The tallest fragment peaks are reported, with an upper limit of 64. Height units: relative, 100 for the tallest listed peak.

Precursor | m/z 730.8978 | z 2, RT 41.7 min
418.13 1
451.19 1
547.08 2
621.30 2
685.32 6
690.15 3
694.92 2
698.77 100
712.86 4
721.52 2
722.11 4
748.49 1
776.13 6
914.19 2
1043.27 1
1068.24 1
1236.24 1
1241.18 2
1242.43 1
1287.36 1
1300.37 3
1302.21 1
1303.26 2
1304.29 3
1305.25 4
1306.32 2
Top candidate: (+304.21)-LENDSM(+15.99)K(+304.21), probability 90%
Modifications: a TMTpro tag on the N-terminus, oxidation on M6 and a TMTpro tag on K7 | Chemical formula: C49[13C]14H107N11[15N]4O21S | Calculated monoisotopic mass: 1459.7838 Da | Intensity explained: 9% | Measured neutral mass: 1459.781 Da
Annotation:
* 418.13 = b1+
* 451.19 = y1+
* 685.32 = y3+
* 776.13 = b4+

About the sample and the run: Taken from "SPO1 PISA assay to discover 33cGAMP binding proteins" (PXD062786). Organism of origin: Bacillus phage SPO1. Sample conditions: material: phage-infected cell lysate; extract: soluble protein after heat treatment (PISA); multiplexed conditions: buffer control, 3′3′-cGAMP 200 µM, 3′3′-cGG 200 µM; heat gradient 48–58 °C. The sample was digested using trypsin. Peptides were fragmented with CID and the spectra were recorded on Orbitrap Eclipse. Expect fragment mass errors of up to 0.5 m/z.